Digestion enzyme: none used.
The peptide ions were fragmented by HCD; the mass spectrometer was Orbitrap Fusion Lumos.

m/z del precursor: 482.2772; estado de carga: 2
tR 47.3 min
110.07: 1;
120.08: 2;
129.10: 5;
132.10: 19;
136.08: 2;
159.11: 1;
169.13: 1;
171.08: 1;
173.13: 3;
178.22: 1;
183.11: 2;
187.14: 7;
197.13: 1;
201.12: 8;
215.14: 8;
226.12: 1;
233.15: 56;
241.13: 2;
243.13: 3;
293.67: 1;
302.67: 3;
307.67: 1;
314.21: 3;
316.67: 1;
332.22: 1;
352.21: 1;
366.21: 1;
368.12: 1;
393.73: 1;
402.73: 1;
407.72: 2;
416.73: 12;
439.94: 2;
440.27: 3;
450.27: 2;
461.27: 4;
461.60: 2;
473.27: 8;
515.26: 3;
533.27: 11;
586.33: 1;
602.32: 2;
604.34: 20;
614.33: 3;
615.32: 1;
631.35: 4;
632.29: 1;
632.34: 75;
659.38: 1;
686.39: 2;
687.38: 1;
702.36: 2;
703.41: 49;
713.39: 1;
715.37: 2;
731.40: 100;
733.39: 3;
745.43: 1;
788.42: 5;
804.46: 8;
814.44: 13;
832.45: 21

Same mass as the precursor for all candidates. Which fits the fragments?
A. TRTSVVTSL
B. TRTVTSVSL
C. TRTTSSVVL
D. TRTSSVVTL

D fits best.

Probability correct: 0.99
Fragment matches: 132.10 [y1], 173.13 [int(VT-28)], 183.11 [int(VT-18)], 201.12 [int(VT)], 215.14 [y2-18], 233.15 [y2], 241.13 [b2-17], 307.67 [b6-18^2], 314.21 [y3-18], 316.67 [b6^2], 332.22 [y3], 366.21 [b7^2], 407.72 [b8-18^2], 416.73 [b8^2], 473.27 [precursor-18^2], 515.26 [b5-18], 533.27 [b5], 604.34 [a6], 614.33 [b6-18], 632.34 [b6], 703.41 [a7], 713.39 [b7-18], 731.40 [b7], 804.46 [a8], 814.44 [b8-18], 832.45 [b8]